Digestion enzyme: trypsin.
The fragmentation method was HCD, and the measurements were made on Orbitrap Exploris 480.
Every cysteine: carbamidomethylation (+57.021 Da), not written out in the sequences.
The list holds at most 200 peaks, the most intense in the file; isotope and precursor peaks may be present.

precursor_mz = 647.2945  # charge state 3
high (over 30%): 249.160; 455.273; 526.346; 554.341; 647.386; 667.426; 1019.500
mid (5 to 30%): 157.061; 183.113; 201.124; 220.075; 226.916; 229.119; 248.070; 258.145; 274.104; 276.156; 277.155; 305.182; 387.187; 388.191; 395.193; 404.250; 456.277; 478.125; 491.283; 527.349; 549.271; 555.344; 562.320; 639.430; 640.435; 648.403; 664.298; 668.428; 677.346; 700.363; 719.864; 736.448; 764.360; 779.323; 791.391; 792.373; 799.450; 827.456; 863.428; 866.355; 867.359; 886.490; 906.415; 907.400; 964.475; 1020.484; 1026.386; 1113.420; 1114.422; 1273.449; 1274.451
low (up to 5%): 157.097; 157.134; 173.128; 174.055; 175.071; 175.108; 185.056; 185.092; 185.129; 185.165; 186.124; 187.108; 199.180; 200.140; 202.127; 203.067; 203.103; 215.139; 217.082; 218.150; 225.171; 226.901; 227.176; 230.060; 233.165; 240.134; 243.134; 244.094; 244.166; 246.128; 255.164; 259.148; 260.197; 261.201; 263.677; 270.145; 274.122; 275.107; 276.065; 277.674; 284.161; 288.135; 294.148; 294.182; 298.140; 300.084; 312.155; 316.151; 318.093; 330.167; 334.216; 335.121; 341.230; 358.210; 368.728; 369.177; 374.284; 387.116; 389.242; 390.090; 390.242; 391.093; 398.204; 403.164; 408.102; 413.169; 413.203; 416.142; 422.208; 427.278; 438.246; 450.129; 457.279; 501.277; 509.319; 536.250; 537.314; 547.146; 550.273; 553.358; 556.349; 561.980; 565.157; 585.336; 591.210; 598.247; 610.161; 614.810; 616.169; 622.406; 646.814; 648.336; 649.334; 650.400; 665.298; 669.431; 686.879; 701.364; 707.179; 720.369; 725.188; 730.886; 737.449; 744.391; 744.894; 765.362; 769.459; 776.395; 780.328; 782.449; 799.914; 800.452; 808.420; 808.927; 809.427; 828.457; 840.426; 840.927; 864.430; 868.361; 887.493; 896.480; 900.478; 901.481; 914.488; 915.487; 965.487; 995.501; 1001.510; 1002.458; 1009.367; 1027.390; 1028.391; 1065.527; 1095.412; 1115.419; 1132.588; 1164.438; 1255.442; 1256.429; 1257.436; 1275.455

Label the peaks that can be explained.
y2 +EK 276.156
y3 +L 389.242
y4 +C 549.271
y5 +D 664.298
y6 +D 779.323
y7 +S 866.355
y8 +C 1026.386
y9 +S 1113.420
y10 +C 1273.449
b3 +RIA 341.230
b4 +N 455.273
b5 +V 554.341
b5++ 277.674
b6 +L 667.426
b6++ 334.216
b7 +C 827.456
b8 +S 914.488
y2-H2O 258.145
y8-NH3 1009.367
y9-H2O 1095.412
y10-H2O 1255.442
y10-NH3 1256.429
b4-NH3 438.246
b5-NH3 537.314
b6-NH3 650.400
b8-H2O 896.480
a4 427.278
a5 526.346
a6 639.430
a8 886.490
internal-SDD-H2O 300.084
internal-SDD 318.093
internal-CSC-H2O 390.090
internal-DDC 391.093
internal-CLE 403.164
internal-CSC 408.102
internal-SCSD 450.129
internal-CSDD 478.125
y2-H2O isotope 259.148
y3 isotope 390.242
b4 isotope 456.277
b4 2nd isotope 457.279
a5 isotope 527.349
y4 isotope 550.273
b5 isotope 555.344
b5 2nd isotope 556.349
a6 isotope 640.435
y5 isotope 665.298
b6 isotope 668.428
b6 2nd isotope 669.431
y6 isotope 780.328
b7 isotope 828.457
y7 isotope 867.359
y7 2nd isotope 868.361
a8 isotope 887.493
b8 isotope 915.487
y8 isotope 1027.390
y8 2nd isotope 1028.391
y9 isotope 1114.422
y9 2nd isotope 1115.419
y10-NH3 isotope 1257.436
y10 isotope 1274.451
y10 2nd isotope 1275.455

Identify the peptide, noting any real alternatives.
RIANVLCSCSDDCLEK
P(correct): 99%